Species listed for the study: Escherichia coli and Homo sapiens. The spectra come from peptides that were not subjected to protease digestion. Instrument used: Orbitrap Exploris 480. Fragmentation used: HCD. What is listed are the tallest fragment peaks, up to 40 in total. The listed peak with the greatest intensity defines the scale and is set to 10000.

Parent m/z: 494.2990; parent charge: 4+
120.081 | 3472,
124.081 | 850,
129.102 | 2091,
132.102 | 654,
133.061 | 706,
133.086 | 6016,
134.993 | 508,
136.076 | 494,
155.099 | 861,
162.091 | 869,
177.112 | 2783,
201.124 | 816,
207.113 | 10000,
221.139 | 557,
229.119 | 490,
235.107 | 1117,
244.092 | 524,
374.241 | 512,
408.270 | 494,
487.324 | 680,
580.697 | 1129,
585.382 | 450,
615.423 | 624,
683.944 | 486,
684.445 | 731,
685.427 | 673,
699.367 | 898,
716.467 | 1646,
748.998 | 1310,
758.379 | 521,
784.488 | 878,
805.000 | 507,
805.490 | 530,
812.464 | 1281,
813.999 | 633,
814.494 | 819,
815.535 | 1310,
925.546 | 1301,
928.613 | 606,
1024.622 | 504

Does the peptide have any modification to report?
No reportable modification.

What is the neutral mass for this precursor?
That works out to 1973.167 Da: (m/z − 1.00728) × 4.

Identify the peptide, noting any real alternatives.
* SFDQTVRVLIVTKLNKI [confident, 99%]

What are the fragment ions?
207.113 a2, 120.081 Imm-F, 716.467 y6, 748.998 y13(2+), 815.535 y7, 580.697 y15(3+), 235.107 b2, 201.124 int. TV, 487.324 y4, 132.102 y1, 615.423 y5, 928.613 y8, 244.092 int. DQ, 374.241 y3, 408.270 y7(2+)

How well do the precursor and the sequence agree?
Calculation gives m/z 494.2991, hence an error of -0.2 ppm.

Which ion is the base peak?
The m/z 207.113 peak is a2, meaning the first 2 residues (SF), charge 1+, minus CO.